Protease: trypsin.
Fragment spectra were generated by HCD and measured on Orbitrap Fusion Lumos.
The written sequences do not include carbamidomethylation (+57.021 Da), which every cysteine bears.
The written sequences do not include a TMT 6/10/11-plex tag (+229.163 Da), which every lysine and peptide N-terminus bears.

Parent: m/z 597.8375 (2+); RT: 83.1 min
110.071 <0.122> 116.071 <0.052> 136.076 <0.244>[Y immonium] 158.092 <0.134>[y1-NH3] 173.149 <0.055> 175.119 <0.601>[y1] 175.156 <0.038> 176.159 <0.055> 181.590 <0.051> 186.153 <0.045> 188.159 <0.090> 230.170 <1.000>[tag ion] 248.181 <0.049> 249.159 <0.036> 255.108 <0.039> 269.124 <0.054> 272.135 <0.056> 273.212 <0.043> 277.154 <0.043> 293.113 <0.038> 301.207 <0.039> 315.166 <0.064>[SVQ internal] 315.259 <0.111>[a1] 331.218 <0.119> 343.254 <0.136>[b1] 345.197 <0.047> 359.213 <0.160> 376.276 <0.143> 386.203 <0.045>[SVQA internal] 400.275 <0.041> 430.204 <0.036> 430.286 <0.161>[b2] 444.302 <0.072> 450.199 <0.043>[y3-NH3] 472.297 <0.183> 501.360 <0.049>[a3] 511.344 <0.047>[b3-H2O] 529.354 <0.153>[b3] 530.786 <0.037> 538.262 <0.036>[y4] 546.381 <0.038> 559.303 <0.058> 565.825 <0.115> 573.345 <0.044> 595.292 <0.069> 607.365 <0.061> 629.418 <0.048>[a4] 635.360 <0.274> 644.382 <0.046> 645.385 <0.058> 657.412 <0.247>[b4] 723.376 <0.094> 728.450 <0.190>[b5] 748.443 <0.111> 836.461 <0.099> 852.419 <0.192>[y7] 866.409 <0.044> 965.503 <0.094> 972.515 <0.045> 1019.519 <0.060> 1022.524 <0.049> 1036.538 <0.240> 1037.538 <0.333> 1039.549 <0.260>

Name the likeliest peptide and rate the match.
ISVQAYER 0.98

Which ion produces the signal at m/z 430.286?
m/z 430.286 is identified as b2, representing the first 2 residues (IS), charge 1+.